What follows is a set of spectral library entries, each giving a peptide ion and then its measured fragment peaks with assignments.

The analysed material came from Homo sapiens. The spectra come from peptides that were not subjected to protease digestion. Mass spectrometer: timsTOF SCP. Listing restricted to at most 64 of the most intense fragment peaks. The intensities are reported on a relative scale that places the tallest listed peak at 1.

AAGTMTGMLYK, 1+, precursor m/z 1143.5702
283.141:0.127; 290.121:0.211 [int. GTM]
301.155:0.143 [b_4]; 310.182:0.273 [y_2]
311.175:0.086; 321.157:0.114
356.180:0.133; 358.185:0.083
361.158:0.107 [int. AGTM]; 373.156:0.269
380.197:0.084; 384.189:0.111
385.194:0.173; 412.168:0.114
414.186:0.105 [b_5-H2O]; 421.158:0.082 [int. MTGM]
423.264:0.348 [y_3]; 430.178:0.098
432.191:0.173 [b_5]; 444.193:0.101
457.211:0.086; 470.208:0.083
500.200:0.126; 504.222:0.141
506.250:0.124; 512.258:0.119
515.229:0.108 [b_6-H2O]; 516.261:0.154
519.214:0.100; 528.225:0.120
534.244:0.122; 538.268:0.166
544.259:0.248; 545.249:0.087
554.293:0.644 [y_4]; 561.264:0.392
571.255:0.191; 572.261:0.446 [b_7-H2O]
579.229:0.268; 590.258:0.366 [b_7]
601.257:0.089; 609.279:0.199
611.322:0.608 [y_5]; 620.261:0.185
622.275:0.146; 632.257:0.395
645.306:0.370; 647.296:0.134
650.280:0.113; 664.319:0.098
677.324:0.093; 703.291:1.000 [b_8-H2O]
712.377:0.863 [y_6]; 717.306:0.092
721.306:0.685 [b_8]; 740.378:0.160
806.392:0.092 [a_9]; 807.392:0.166
816.379:0.248 [b_9-H2O]; 834.400:0.350 [b_9]
843.420:0.462 [y_7]; 997.434:0.161 [b_10]
1001.493:0.291 [y_9]; 1099.548:0.089
Match probability: 99%

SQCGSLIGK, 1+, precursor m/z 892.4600
296.126:0.038; 302.150:0.040
317.220:0.072 [y_3]; 319.112:0.037 [b_3]
343.148:0.063; 371.107:0.041
385.164:0.031; 394.123:0.031
420.194:0.036; 432.201:0.077
445.153:0.165 [b_5-H2O]; 448.183:0.034
448.295:0.040; 450.281:0.033
463.167:0.034 [b_5]; 471.283:0.046
474.317:0.039; 488.160:0.047
495.202:0.045; 513.227:0.075
515.273:0.043; 517.339:0.034 [y_5]
522.235:0.041; 525.207:0.042
532.232:0.035; 540.220:0.111
541.211:0.039; 548.252:0.134 [a_6]
558.238:0.216 [b_6-H2O]; 561.229:0.056
563.242:0.041; 566.361:0.041
574.353:0.115 [y_6]; 576.244:0.133 [b_6]
578.298:0.085; 585.305:0.041
601.375:0.130; 612.281:0.040
626.299:0.044; 650.425:0.038
661.331:0.092 [a_7]; 665.367:0.039
670.367:0.047; 671.320:0.109 [b_7-H2O]
673.323:0.048; 677.361:0.122 [y_7]
689.330:0.233 [b_7]; 726.465:0.061
728.344:0.055 [b_8-H2O]; 730.397:0.042
736.440:0.037; 737.165:0.045
745.403:0.040; 762.421:0.048
778.496:0.043; 781.439:0.033
787.275:0.035; 795.433:0.041
859.468:0.052; 864.449:0.067
874.444:0.161 [parent-H2O]; 874.568:0.033
875.471:0.033; 894.521:1.000
Match probability: 99%